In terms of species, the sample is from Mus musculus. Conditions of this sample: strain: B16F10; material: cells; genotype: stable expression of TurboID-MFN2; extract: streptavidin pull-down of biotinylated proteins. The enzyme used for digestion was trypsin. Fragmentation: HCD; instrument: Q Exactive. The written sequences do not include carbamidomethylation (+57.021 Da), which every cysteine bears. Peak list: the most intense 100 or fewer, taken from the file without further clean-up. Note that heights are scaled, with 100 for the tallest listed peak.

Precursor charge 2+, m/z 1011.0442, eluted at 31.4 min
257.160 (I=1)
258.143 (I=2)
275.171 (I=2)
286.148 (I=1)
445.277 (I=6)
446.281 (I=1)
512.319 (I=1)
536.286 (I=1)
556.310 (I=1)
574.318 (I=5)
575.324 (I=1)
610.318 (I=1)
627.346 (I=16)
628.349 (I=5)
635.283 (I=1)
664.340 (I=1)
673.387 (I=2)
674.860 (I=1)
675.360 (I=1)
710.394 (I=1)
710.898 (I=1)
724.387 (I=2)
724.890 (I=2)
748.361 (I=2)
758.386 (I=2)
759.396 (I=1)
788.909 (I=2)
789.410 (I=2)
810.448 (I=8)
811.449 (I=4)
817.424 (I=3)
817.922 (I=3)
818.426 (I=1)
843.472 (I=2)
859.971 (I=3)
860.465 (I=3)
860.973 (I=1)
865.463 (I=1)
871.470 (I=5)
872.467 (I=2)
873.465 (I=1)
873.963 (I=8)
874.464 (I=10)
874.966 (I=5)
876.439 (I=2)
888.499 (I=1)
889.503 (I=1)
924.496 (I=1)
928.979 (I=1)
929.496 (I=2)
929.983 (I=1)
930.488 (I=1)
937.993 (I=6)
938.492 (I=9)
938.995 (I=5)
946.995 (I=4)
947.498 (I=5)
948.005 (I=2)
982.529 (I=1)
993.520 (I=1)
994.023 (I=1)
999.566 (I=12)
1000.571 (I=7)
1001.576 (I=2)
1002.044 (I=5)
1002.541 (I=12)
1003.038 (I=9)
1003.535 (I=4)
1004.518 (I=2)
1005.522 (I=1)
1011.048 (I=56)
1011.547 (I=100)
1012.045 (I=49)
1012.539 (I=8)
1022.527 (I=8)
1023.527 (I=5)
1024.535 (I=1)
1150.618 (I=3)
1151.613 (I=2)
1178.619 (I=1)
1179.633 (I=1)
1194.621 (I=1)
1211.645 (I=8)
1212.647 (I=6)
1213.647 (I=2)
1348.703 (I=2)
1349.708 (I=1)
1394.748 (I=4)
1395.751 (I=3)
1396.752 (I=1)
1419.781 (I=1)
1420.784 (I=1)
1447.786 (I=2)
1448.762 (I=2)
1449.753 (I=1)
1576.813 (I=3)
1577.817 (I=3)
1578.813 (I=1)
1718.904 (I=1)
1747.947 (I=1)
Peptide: REIIDMIKPDHVEGIQK (0.99)
Modified residues: none; Monoisotopic mass: 2020.0775 Da; Intensity explained: 91%; Bond coverage: 13 of 16; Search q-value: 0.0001; From protein: Kinectin (Ktn1, Q61595); Residues the ladder does not order: R1-E2, P9-D10
Interpreted peaks: y2-H2O 257.160, y2-NH3 258.143, y2 275.171, b2 286.148, y4 445.277, y4 isotope 446.281, b4 512.319, y5-H2O 556.310, y5 574.318, y5 isotope 575.324, b5-NH3 610.318, b5 627.346, b5 isotope 628.349, int PDHVEG 635.283, y6 673.387, b11++ 674.860, b11++ isotope 675.360, b12++ 724.387, b12++ isotope 724.890, b6 758.386, b6 isotope 759.396, b13++ 788.909, b13++ isotope 789.410, y7 810.448, y7 isotope 811.449, b14++ 817.424, b14++ isotope 817.922, b14++ 2nd isotope 818.426, a7 843.472, b7 871.470, b7 isotope 872.467, b7 2nd isotope 873.465, b15++ 873.963, b15++ isotope 874.464, b15++ 2nd isotope 874.966, b16-H2O++ 928.979, b16++ 937.993, b16++ isotope 938.492, b16++ 2nd isotope 938.995, b8 999.566, b8 isotope 1000.571, b8 2nd isotope 1001.576, parent-H2O++ 1002.044, parent-NH3++ 1002.541, parent-NH3++ isotope 1003.038, parent-NH3++ 2nd isotope 1003.535, y9-H2O 1004.518, y9-H2O isotope 1005.522, parent++ 1011.048, parent++ isotope 1011.547, parent++ 2nd isotope 1012.045, parent++ 3rd isotope 1012.539, y9 1022.527, y9 isotope 1023.527, y9 2nd isotope 1024.535, y10 1150.618, y10 isotope 1151.613, b10-NH3 1194.621, b10 1211.645, b10 isotope 1212.647, b10 2nd isotope 1213.647, b11 1348.703, b11 isotope 1349.708, y12 1394.748, y12 isotope 1395.751, y12 2nd isotope 1396.752, b13 1576.813, b13 isotope 1577.817, b13 2nd isotope 1578.813, y15-NH3 1718.904